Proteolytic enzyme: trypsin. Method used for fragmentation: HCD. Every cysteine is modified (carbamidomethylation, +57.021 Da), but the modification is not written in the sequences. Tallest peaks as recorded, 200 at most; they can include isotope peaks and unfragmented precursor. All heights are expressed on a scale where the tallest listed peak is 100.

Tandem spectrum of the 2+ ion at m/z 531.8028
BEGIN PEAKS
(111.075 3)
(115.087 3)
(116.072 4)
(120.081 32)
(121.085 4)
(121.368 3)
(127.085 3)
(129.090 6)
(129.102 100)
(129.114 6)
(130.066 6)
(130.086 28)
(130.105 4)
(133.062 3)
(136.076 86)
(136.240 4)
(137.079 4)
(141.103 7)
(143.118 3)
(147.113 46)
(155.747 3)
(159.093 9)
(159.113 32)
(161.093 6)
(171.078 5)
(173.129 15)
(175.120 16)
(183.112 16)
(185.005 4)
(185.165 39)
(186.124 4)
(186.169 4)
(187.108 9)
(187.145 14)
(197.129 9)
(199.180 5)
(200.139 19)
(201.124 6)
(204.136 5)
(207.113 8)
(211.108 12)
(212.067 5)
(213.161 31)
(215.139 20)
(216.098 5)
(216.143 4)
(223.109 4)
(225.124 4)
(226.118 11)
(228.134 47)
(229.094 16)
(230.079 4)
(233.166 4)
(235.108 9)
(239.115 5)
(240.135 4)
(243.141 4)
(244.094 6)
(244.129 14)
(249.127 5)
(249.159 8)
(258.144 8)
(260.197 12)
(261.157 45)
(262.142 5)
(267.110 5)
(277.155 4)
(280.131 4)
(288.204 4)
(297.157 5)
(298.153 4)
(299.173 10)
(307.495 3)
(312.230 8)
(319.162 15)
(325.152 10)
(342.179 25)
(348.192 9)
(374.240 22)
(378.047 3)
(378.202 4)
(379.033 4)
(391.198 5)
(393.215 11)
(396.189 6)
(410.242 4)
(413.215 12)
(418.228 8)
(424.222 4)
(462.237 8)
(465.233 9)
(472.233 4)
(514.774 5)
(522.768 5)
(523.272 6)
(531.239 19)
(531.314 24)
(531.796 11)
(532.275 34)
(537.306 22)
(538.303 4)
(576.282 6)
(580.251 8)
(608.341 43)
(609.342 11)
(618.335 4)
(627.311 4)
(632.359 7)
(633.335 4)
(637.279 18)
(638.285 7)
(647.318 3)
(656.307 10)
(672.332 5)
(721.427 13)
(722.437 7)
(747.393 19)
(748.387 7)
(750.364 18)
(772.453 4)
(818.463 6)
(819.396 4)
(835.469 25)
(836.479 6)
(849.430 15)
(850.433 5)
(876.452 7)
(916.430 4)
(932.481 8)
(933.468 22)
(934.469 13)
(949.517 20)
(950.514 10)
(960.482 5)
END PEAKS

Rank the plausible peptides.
{"INNIAYINK": "99%"}

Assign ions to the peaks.
y1-H2O: 129.102
imm(Y): 136.076
b2: 228.134
y1: 147.113
y2: 261.157
y5: 608.341
y1-NH3: 130.086
b3: 342.179
y7: 835.469
y3: 374.240
y4: 537.306
y8: 949.517
a2: 200.139
y2-NH3: 244.129
y6: 721.427
internal NNIA: 413.215
b2-NH3: 211.108
y5 M+1: 609.342
y8 M+1: 950.514
b3-NH3: 325.152
internal NIA: 299.173
internal IAY: 348.192
internal NIAY: 462.237
y8-NH3: 932.481
y7 M+1: 836.479
b6-NH3: 672.332
internal YIN: 391.198
imm(Y) M+1: 137.079

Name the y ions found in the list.
y1, y2, y3, y4, y5, y6, y7 and y8.

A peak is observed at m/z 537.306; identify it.
What appears at m/z 537.306 is y4, namely the last 4 residues (YINK), charge 1+.

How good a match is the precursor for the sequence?
Taking 531.8007 as the calculated m/z, the error equals +3.9 ppm.